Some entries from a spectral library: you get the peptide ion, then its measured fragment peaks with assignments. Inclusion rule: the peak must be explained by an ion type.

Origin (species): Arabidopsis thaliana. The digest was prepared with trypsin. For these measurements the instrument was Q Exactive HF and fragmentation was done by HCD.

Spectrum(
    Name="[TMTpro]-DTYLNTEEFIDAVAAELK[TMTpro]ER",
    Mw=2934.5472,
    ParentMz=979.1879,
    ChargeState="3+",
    peaks={102.055: (18, "immonium E"), 120.081: (59, "immonium F"), 175.119: (45, "y1"), 305.214: (20, "whole tag"), 399.221: (19, "IDAV internal"), 420.241: (70, "b1"), 521.289: (42, "b2"), 645.888: (41, "y9²⁺"), 656.356: (17, "a3"), 684.351: (99, "b3"), 797.435: (100, "b4"), 849.547: (25, "y4"), 911.475: (70, "b5"), 1012.522: (22, "b6"), 1049.625: (43, "y6"), 1120.661: (98, "y7"), 1141.566: (29, "b7"), 1219.734: (36, "y8"), 1290.767: (60, "y9"), 1388.770: (17, "y10-NH3"), 1405.795: (91, "y10"), 1518.883: (41, "y11"), 1665.953: (22, "y12")}
)
Confidence: confident, 99%

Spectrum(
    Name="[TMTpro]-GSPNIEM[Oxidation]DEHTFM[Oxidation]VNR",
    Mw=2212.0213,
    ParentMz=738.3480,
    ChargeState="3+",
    peaks={102.055: (9, "immonium E"), 110.072: (53, "immonium H"), 175.119: (29, "y1"), 185.092: (9, "SP internal"), 212.103: (18, "PN internal"), 267.109: (9, "EH internal"), 289.161: (8, "y2"), 305.214: (18, "whole tag"), 362.236: (8, "b1"), 388.230: (9, "y3"), 449.267: (60, "b2"), 471.268: (13, "y4-CH4SO"), 618.335: (28, "y5-CH4SO"), 632.368: (8, "a4"), 660.363: (100, "b4"), 682.335: (11, "y5"), 719.383: (47, "y6-CH4SO"), 745.453: (12, "a5"), 773.447: (22, "b5"), 783.382: (17, "y6"), 856.441: (26, "y7-CH4SO"), 902.491: (17, "b6"), 920.440: (9, "y7"), 985.481: (13, "y8-CH4SO"), 1100.548: (13, "b8-CH4SO"), 1229.597: (8, "b9-CH4SO")}
)
Confidence: confident, 99%

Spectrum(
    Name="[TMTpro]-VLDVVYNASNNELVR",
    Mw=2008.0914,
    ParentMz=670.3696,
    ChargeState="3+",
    peaks={136.076: (72, "immonium Y"), 158.093: (6, "y1-NH3"), 175.119: (22, "y1"), 186.087: (3, "NA internal"), 244.093: (3, "NE internal"), 257.161: (2, "y2-NH3"), 274.187: (5, "y2"), 278.113: (9, "YN internal"), 305.214: (5, "whole tag"), 349.150: (2, "YNA internal"), 376.287: (5, "a1"), 387.270: (7, "y3"), 404.282: (21, "b1"), 445.167: (2, "SNNE internal"), 516.315: (3, "y4"), 517.366: (9, "b2"), 630.355: (8, "y5"), 632.393: (100, "b3"), 703.467: (7, "a4"), 727.371: (2, "y6-NH3"), 731.461: (60, "b4"), 744.399: (7, "y6"), 802.536: (3, "a5"), 814.405: (2, "y7-NH3"), 830.529: (28, "b5"), 831.432: (21, "y7"), 902.467: (14, "y8"), 999.484: (5, "y9-NH3"), 1016.510: (16, "y9"), 1162.548: (5, "y10-NH3"), 1179.572: (10, "y10")}
)
Confidence: confident, 99%